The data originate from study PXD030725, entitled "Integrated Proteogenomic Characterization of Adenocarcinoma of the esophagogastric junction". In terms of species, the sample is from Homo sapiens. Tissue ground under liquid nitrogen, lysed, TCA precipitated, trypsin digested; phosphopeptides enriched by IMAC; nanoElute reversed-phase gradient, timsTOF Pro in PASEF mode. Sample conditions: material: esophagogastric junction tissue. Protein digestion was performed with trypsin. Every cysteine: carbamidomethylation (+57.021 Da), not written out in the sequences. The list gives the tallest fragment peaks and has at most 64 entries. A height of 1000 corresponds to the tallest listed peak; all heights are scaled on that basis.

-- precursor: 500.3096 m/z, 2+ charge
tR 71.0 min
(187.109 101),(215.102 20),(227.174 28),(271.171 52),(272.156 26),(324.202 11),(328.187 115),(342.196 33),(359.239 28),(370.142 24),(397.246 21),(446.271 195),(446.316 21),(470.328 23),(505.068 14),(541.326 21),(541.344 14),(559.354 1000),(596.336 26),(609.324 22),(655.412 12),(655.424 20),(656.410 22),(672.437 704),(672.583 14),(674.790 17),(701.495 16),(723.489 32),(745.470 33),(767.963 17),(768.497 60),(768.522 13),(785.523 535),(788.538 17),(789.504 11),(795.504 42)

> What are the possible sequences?
DVLILSALR
Estimated confidence: 99%

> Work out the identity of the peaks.
a2+ 187.109, b2+ 215.102, int LI 227.174, b3+ 328.187, y3+ 359.239, y4+ 446.271, y5-H2O+ 541.344, y5+ 559.354, y6-NH3+ 655.412, y6+ 672.437, y7-NH3+ 768.497, y7+ 785.523

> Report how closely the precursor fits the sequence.
-7.8 ppm, based on a calculated m/z of 500.3135.

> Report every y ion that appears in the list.
y3, y4, y5, y6 and y7.

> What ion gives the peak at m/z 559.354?
The m/z 559.354 peak is y5+, meaning the last 5 residues (LSALR), charge 1+.

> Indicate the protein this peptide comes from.
Interferon-induced protein 44 (IFI44, Q8TCB0), residues 403 to 411.